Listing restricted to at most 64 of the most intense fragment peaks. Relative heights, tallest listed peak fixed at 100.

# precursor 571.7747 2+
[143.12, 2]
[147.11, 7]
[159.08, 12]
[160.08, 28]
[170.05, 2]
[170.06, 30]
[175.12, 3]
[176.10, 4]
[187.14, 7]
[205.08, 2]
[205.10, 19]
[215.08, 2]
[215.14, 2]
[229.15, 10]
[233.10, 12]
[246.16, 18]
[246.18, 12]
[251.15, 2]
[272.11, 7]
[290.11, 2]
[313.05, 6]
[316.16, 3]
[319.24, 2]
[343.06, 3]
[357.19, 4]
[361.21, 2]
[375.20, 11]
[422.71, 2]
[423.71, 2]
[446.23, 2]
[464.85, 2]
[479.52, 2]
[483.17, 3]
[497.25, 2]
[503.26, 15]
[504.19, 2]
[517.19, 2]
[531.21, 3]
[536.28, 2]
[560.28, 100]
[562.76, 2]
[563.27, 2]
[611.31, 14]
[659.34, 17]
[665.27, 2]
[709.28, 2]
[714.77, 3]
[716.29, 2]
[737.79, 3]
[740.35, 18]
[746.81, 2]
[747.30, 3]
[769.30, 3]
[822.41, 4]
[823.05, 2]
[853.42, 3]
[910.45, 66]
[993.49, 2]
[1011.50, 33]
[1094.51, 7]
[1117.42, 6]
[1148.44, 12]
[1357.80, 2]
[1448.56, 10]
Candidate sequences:
#1 TMGLNNAVHW: 55%
Measured neutral mass: 1141.535 Da
Annotation:
| m/z | ion |
|---|---|
| 205.10 | y1+ |
| 740.35 | y6+ |
| 853.42 | y7+ |
| 910.45 | y8+ |
| 233.10 | b2+ |
| 290.11 | b3+ |
| 215.08 | b2-H2O+ |
| 272.11 | b3-H2O+ |
| 562.76 | prec-H2O++ |

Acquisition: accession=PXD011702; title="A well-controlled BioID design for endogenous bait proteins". Sample from Homo sapiens. Sample details: strain: HCT116; material: cells; treatment: doxorubicin and biotin; dose: doxorubicin 1 µM; biotin 50 µM; time: 24 h; medium: McCoy's 5A with dialyzed FBS; extract: streptavidin enrichment of biotinylated proteins. The sample was digested using trypsin. Instrument of acquisition: Q Exactive. Fragment m/z values are singly charged equivalents where a charge could be assigned, and as recorded otherwise.